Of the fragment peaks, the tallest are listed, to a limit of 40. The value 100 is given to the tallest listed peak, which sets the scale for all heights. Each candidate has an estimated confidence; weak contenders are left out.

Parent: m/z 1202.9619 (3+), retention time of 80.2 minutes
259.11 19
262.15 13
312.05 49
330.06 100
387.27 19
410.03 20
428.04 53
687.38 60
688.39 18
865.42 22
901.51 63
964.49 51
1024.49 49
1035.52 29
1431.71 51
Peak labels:
387.27 y3
687.38 y6
901.51 y8
1431.71 y13
865.42 b8
964.49 b9
1035.52 b10
Likeliest peptide: IHSQDNVAVALTDIAAGSVVTIDNDSVTLGQDIVR - possible, 60%
Precursor neutral mass: 3605.864 Da

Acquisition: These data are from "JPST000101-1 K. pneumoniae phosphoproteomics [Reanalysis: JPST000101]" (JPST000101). Organism(s): Klebsiella pneumoniae. Recorded for this sample: extract: phosphopeptide enrichment. Protease used: trypsin. The instrument was TripleTOF 5600.